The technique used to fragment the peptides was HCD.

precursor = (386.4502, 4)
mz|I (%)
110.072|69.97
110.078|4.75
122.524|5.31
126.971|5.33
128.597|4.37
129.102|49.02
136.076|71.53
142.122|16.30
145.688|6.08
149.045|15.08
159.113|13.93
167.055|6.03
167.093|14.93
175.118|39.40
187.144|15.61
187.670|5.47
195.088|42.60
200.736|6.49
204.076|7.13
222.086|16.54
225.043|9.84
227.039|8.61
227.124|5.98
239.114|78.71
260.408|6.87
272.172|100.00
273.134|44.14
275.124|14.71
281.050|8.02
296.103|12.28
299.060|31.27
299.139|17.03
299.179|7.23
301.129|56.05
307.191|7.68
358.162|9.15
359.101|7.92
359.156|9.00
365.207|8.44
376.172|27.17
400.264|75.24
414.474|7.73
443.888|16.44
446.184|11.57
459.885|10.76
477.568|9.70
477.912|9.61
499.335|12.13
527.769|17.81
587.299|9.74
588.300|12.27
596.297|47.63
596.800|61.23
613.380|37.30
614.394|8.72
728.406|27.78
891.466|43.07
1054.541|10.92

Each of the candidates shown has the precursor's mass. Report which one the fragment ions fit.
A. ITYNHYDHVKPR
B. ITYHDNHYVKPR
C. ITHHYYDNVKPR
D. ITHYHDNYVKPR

Candidate C. How many b and y ions does each candidate match? 4 for A, 4 for B, 11 for C and 6 for D.

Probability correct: 99%
Peak identities:
mz,ion
110.072,immonium H
136.076,immonium Y
175.118,y1
187.144,a2
239.114,int. TH
272.172,y2
273.134,int. HY-28
275.124,int. HH
301.129,int. HY
307.191,y5^2
358.162,int. THH-18
376.172,int. THH
400.264,y3
499.335,y4
527.769,y8^2
587.299,y9-18^2
596.297,y9^2
596.800,y9^2 iso1
613.380,y5
728.406,y6
891.466,y7
1054.541,y8